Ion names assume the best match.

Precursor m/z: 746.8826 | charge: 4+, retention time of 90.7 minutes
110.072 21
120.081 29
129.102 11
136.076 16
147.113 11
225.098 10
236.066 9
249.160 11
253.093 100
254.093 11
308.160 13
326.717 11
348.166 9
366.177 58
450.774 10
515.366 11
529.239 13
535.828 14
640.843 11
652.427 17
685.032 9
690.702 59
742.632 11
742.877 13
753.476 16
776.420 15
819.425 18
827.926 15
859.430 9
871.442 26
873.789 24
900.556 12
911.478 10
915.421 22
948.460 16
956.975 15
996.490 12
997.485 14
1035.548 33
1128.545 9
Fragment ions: 147.113 y1, 515.366 y4, 652.427 y5, 326.717 y5 2+, 753.476 y6, 450.774 y7 2+, 535.828 y9 2+, 1035.548 y17 2+, 690.702 y17 3+, 819.425 y21 3+, 873.789 y22 3+, 911.478 y23 3+, 253.093 b2, 366.177 b3, 529.239 b4, 915.421 b8, 129.102 y1-H2O, 348.166 b3-H2O, 225.098 a2, 742.632 precursor-NH3 4+, 110.072 Imm-H, 120.081 Imm-F, 136.076 Imm-Y, 742.877 precursor-NH3 4+ isotope
Assignment: DHLYGTLDPNTREWTDGLFTHVLRK
P(correct): 90%
Modifications: none | Theoretical neutral mass: 2983.4941 Da | Precursor error: +2.4 ppm | Bonds covered: 10 of 24 | Source protein: Cytoplasmic dynein 1 heavy chain 1 (Dync1h1, Q9JHU4) | Residues: 2260-2284 | Taxon: Mus musculus | Neutral mass: 2983.501 Da | Residues the ladder does not order: D1-H2, G5-D8, P9-D16, G17-L18, V22-R24

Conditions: The sample was prepared from Mus musculus. Recorded for this sample: strain: C57BL/10J; extract: SDS lysate, MED FASP LysC and trypsin digest. Enzyme: trypsin. Fragmentation was carried out by HCD, with Q Exactive HF as the instrument.